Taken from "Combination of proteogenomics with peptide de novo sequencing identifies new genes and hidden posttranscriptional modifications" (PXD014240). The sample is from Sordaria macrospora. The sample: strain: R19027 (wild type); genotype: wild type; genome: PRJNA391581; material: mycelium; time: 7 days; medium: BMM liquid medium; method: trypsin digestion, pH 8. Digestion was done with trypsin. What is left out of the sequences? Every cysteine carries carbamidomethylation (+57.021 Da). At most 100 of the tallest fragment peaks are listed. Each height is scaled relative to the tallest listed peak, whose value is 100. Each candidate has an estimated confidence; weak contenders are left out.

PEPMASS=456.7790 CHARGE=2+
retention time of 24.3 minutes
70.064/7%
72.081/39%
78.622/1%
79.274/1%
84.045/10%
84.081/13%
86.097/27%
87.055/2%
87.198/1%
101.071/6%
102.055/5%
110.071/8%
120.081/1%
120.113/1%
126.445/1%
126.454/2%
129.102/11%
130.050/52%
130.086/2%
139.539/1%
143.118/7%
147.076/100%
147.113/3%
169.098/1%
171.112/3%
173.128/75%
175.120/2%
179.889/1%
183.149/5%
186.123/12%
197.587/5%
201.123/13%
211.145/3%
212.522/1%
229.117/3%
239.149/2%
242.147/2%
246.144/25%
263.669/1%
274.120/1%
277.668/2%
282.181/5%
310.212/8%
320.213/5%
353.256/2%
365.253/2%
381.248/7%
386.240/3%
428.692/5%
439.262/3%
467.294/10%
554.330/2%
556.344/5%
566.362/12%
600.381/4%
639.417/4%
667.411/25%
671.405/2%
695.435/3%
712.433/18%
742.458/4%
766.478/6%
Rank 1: SLGKAPIVQ
Estimated probability: 0.95
Close rivals: -
Formula: C41H73N11O12
Intensity explained: 82%
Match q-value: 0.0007
From protein: Phosphatidylinositol transfer protein SFH5 (SMACR_03640, A0A8S8ZAY3)
Measured neutral mass: 911.543 Da
Identified fragments: imm P (70.064) | imm V (72.081) | imm Q-NH3 (84.045) | imm K-NH3 (84.081) | imm L/I (86.097) | imm Q (101.071) | y1-NH3 (130.050) | int LG-CO (143.118) | y1 (147.076) | int AP (169.098) | int LG (171.112) | a2 (173.128) | int PI-CO (183.149) | int GK (186.123) | b2 (201.123) | int PI (211.145) | y2-NH3 (229.117) | y2 (246.144) | b6^2 (277.668) | int API (282.181) | int PIV (310.212) | int APIV (381.248) | b4 (386.240) | b5-H2O (439.262) | b6 (554.330) | a7 (639.417) | b7 (667.411) | y7 (712.433) | b8 (766.478)